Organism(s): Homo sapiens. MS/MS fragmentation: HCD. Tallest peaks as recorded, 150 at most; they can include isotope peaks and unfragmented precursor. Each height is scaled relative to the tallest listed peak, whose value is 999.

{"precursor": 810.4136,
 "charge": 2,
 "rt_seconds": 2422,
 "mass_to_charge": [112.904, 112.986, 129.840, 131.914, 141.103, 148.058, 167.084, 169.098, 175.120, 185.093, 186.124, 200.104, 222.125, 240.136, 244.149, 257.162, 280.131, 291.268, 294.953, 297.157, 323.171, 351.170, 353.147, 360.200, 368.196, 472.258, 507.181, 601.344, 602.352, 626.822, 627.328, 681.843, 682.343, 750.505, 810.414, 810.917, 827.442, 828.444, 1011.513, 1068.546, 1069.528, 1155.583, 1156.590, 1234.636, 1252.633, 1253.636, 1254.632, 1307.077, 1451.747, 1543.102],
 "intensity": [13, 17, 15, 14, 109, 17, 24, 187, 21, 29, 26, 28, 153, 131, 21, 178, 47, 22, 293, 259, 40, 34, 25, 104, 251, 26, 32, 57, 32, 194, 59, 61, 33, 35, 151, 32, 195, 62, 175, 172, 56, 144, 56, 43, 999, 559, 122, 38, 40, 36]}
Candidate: APAQPSGPSPELQGQR, confident
Chemical formula: C68H110N22O24
Precursor error: +3.9 ppm
Cleavages seen: 9 of 15
Source protein: Palmitoyltransferase ZDHHC1 (ZDHHC1, Q8WTX9)
Taxon: Homo sapiens
Measured neutral mass: 1618.813 Da
Fragment annotation:
- a2, 141.10
- internal-PS-H2O, 167.08
- b2, 169.10
- y1, 175.12
- internal-PS, 185.09
- internal-AQ, 200.10
- b3-H2O, 222.13
- b3, 240.14
- internal-PAQ, 297.16
- b4-NH3, 351.17
- y3, 360.20
- b4, 368.20
- y5, 601.34
- y5 isotope, 602.35
- y12++, 626.82
- y12++ isotope, 627.33
- y13-H2O++, 681.84
- y13-H2O++ isotope, 682.34
- precursor++, 810.41
- precursor++ isotope, 810.92
- y7, 827.44
- y7 isotope, 828.44
- y10, 1068.55
- y11, 1155.58
- y11 isotope, 1156.59
- y12-H2O, 1234.64
- y12, 1252.63
- y12 isotope, 1253.64
- y12 2nd isotope, 1254.63